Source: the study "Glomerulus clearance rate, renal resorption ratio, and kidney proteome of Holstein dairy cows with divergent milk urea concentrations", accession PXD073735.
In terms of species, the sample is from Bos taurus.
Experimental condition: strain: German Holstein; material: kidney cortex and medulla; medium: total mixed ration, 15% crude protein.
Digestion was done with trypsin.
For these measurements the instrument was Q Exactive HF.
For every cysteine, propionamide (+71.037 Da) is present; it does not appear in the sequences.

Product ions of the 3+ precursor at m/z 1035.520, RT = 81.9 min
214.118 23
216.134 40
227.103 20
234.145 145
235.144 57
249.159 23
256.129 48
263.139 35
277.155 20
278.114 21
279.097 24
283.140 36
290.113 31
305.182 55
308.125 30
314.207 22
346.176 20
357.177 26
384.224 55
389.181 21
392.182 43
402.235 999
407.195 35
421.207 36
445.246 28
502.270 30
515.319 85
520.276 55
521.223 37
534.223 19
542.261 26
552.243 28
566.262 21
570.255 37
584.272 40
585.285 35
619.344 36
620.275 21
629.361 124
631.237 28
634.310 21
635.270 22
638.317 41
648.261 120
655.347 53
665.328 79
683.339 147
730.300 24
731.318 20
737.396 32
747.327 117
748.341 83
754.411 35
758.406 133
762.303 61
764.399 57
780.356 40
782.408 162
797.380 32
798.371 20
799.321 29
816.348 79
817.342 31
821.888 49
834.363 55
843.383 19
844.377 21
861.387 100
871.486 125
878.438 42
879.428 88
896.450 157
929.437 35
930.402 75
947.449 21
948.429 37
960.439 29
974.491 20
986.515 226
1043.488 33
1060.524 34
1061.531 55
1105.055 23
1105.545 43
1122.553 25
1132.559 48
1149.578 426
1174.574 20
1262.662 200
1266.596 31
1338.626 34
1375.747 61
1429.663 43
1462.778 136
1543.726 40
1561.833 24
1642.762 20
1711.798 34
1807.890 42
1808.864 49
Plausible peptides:
#1 VYGSYLVNPESGYNVSLLYDLENLPASK	high, 99%
Modifications: none
Elemental formula: C142H214N32O46
Calculated monoisotopic mass: 3103.5390 Da
Annotated peaks:
ion	m/z
VN internal	214.118
y2-H2O	216.134
PE internal	227.103
y2	234.145
a2	235.144
y5-H2O^2	249.159
PAS internal	256.129
b2	263.139
YL internal	277.155
YN internal	278.114
YD internal	279.097
YGS-H2O internal	290.113
y3	305.182
YGS internal	308.125
SLL internal	314.207
LEN internal	357.177
y4-H2O	384.224
b4-H2O	389.181
LYD internal	392.182
y4	402.235
b4	407.195
GSYL internal	421.207
y5	515.319
YDLE internal	521.223
PESGY internal	534.223
a5	542.261
b5-H2O	552.243
b5	570.255
y6	629.361
PESGYN internal	648.261
a6	655.347
b6-H2O	665.328
b6	683.339
a7	754.411
y7	758.406
b7-H2O	764.399
b7	782.408
y8	871.486
b8-H2O	878.438
b8-NH3	879.428
b8	896.450
y9	986.515
y20^2	1105.055
b10	1122.553
y10-NH3	1132.559
y10	1149.578
y11	1262.662
b12	1266.596
y12	1375.747
b13	1429.663
y13	1462.778
y14	1561.833
b15	1642.762
b16-H2O	1711.798